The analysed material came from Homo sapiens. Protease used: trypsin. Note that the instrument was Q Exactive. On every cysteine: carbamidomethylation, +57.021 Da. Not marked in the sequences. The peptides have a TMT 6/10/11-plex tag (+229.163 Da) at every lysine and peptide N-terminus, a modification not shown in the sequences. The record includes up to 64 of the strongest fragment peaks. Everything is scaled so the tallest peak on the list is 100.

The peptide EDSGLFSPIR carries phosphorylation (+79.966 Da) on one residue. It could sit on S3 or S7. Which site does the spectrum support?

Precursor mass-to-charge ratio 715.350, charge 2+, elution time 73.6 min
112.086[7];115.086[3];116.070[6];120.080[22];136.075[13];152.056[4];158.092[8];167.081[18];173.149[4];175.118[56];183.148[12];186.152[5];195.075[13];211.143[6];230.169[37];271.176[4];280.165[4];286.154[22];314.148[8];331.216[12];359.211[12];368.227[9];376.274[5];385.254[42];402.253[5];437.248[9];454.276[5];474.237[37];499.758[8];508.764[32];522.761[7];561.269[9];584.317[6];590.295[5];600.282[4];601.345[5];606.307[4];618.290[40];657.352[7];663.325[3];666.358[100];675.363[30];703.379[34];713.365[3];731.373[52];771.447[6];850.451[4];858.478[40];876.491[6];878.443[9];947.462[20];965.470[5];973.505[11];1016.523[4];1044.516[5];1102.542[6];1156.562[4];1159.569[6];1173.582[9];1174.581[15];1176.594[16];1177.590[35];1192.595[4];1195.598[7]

With the modification at S7, the peptide reads EDSGLFS[Phospho]PIR. Ion evidence (b(4) at 618.290, b(5) at 731.373 and b(6) at 878.443) fits S7, not S3.

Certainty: confident
Explained peaks:
| m/z | ion |
|---|---|
| 666.36 | precursor-98(2+) |
| 175.12 | y(1) |
| 731.37 | b(5) |
| 385.25 | y(3) |
| 618.29 | b(4) |
| 858.48 | y(8)-98 |
| 474.24 | b(2) |
| 230.17 | intact tag |
| 703.38 | a(5) |
| 120.08 | Imm-F |
| 947.46 | b(7)-98 |
| 359.21 | b(1) |
| 183.15 | internal PI-28 |
| 331.22 | a(1) |
| 973.51 | y(9)-98 |
| 878.44 | b(6) |
| 368.23 | y(3)-17 |
| 561.27 | b(3) |
| 158.09 | y(1)-17 |
| 112.09 | Imm-R-17 |
| 211.14 | internal PI |
| 771.45 | y(7)-98 |
| 1044.52 | b(8)-98 |
| 590.30 | a(4) |
| 601.35 | y(5)-98 |
| 454.28 | y(4)-98 |
| 600.28 | b(4)-18 |
| 271.18 | y(2)-17 |
| 850.45 | a(6) |
| 713.37 | b(5)-18 |